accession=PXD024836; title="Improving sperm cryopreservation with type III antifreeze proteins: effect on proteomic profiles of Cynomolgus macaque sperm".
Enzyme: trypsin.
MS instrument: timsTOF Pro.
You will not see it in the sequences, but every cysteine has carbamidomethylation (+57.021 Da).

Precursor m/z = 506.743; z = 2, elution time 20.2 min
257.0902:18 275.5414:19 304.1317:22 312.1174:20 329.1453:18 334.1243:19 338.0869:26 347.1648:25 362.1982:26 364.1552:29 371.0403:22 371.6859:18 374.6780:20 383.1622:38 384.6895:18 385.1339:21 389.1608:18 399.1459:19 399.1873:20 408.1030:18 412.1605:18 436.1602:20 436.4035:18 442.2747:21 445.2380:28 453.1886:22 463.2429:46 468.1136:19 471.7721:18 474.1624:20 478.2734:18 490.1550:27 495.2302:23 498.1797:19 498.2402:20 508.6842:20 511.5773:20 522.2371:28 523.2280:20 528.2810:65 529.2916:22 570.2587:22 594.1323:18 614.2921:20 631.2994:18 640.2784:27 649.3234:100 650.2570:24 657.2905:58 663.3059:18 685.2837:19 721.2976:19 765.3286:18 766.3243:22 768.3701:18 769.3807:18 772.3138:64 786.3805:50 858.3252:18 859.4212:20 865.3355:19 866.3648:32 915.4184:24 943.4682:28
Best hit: PEHWTNTK (0.99)
Elemental formula: C45H65N13O14
Precursor neutral mass: 1011.471 Da
Fragment annotation: 362.20 = y3, 364.16 = b3, 383.16 = b6^2, 384.69 = y6-18^2, 445.24 = y4-18, 463.24 = y4, 631.30 = y5-18, 649.32 = y5, 765.33 = b6, 768.37 = y6-18, 786.38 = y6, 866.36 = b7, 915.42 = y7